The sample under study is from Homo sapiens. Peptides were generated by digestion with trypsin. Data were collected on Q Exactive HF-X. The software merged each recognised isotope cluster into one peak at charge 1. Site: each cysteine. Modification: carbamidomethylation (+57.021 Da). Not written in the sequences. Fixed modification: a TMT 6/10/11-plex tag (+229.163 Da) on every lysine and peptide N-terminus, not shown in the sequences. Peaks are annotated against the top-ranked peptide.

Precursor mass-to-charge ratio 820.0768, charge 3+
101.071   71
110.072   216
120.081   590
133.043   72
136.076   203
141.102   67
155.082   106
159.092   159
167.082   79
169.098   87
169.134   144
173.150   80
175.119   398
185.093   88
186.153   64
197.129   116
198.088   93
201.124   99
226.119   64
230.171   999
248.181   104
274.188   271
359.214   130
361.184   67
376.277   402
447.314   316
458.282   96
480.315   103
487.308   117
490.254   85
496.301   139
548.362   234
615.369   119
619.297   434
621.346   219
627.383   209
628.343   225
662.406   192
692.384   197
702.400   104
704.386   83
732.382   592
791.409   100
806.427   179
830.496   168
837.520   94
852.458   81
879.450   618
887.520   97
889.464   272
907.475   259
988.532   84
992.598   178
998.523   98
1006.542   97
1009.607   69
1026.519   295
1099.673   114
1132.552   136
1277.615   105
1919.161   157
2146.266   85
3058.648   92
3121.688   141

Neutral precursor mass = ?
2457.209 Da, which is the difference m/z − 1.00728 multiplied by 3.

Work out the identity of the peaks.
y1	376.277
y2	447.314
y3	548.362
y4	662.406
y6	830.496
y7	887.520
b1	359.214
b2	490.254
b3	619.297
b4	732.382
b5	879.450
b6	1026.519
a4	704.386
a6	998.523
internal-GPA	226.119
imm(F)	120.081
imm(C(cam))	133.043
intact tag	230.171

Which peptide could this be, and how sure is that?
EMELFFPSSGGCGPANTAK, probability 99%

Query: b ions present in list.
b1, b2, b3, b4, b5 and b6.

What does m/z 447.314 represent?
At m/z 447.314: y2, corresponding to the last 2 residues (AK), charge 1+.